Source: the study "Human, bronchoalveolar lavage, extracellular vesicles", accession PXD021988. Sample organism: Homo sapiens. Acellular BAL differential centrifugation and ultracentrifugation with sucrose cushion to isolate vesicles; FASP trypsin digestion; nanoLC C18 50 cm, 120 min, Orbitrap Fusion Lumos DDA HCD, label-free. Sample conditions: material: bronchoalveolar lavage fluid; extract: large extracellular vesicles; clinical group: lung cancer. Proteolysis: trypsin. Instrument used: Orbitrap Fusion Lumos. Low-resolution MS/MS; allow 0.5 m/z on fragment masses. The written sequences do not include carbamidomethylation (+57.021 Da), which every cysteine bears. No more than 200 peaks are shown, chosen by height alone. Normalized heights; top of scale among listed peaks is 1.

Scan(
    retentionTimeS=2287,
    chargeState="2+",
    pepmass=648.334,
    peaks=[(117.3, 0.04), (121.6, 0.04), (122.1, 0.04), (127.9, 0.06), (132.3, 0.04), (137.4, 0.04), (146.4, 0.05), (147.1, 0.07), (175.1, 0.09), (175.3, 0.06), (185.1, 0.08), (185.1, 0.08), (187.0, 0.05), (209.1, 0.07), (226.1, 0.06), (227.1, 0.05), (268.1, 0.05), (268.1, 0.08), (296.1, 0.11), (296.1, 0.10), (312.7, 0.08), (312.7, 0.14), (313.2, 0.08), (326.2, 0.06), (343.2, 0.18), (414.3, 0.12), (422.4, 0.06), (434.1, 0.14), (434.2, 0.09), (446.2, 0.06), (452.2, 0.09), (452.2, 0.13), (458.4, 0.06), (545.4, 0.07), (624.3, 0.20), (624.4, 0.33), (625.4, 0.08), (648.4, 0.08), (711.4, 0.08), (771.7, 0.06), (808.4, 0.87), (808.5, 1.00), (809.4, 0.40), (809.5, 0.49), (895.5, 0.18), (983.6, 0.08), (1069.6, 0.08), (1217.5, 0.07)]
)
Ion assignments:
m/z 175.1: y1 +R
m/z 343.2: y3 +PA
m/z 414.3: y4 +A
m/z 624.4: y6 +PL
m/z 312.7: y6++
m/z 711.4: y7 +S
m/z 808.5: y8 +P
m/z 895.5: y9 +S
m/z 1069.6: y11 +SS
m/z 227.1: b2 +EP
m/z 326.2: y3-NH3
m/z 209.1: b2-H2O
m/z 296.1: b3-H2O
m/z 625.4: y6 isotope
m/z 809.4: y8 isotope
Match: EPSSSPSPLAPAR (99%)
Modifications: none | Theoretical neutral mass: 1294.6517 Da | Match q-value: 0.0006 | Protein's organism: Homo sapiens | Measured neutral mass: 1294.653 Da